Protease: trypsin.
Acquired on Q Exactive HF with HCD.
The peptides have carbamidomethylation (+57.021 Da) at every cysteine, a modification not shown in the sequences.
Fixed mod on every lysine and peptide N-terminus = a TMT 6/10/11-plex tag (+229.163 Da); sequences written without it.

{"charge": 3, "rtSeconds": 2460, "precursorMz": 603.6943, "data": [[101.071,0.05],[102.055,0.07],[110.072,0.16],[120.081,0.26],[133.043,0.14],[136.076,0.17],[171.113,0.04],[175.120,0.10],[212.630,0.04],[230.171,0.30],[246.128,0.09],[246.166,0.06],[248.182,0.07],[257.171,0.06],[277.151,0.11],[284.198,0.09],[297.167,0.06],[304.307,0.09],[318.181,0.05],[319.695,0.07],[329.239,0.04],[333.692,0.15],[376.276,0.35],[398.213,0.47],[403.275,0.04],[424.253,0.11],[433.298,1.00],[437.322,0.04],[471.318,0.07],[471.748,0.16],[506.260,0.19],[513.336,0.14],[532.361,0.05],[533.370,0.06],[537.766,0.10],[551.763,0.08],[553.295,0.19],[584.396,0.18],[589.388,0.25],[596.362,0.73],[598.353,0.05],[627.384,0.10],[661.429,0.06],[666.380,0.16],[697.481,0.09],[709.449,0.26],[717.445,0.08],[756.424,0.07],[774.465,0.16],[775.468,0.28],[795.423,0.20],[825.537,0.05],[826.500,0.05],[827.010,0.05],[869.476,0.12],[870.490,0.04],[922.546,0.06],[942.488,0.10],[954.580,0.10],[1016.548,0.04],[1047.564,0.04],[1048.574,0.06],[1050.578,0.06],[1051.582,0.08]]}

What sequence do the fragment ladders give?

Precursor at m/z 603.6943 and 3+, hence neutral mass 1808.061 Da.

From a start of water plus a proton (19.018), the y ions read from the C-terminal end:
y1 376.276: +357.258 = K(+229.16)
y2 513.336: +137.060 = H
y3 627.384: +114.048 = N
y4 756.424: +129.040 = E
Interval from the last y ion to the full peptide (MH+): 1052.64 = a gap of unknown composition

Beginning at a proton (1.007), read the b ions from the N-terminus:
b2 471.318: +470.311 = a gap, perhaps L/I + Q, after taking off the terminal +229.16
b3 584.396: +113.078 = L/I
b4 697.481: +113.085 = L/I
b5 825.537: +128.056 = Q
b6 954.580: +129.043 = E

From b 954.580, y 756.424 and the neutral mass: 99.07 = V

That gives [470.311]LLQEVENHK; these steps do not settle the rest. L = Leu or Ile.

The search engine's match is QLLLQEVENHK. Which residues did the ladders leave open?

470.311 Da is [TMT6plex]-QL, whose residues add up to 470.306.
Calculated mass 1808.056 Da; observed 1808.061 Da.

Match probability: 0.99
Annotated peaks: y1 (376.276), y2 (513.336), y2²⁺ (257.171), y3 (627.384), y4 (756.424), b2 (471.318), b3 (584.396), b4 (697.481), b5 (825.537), b6 (954.580), imm(Q) (101.071), imm(E) (102.055), imm(H) (110.072), tag ion (230.171)
Looks chimeric with: GHELEFCLYGK (3+), giving b2 (424.253), y2 (433.298), b3 (553.295), y3 (596.362), b4 (666.380), y4 (709.449), b5 (795.423), y5 (869.476), b6 (942.488), y6 (1016.548)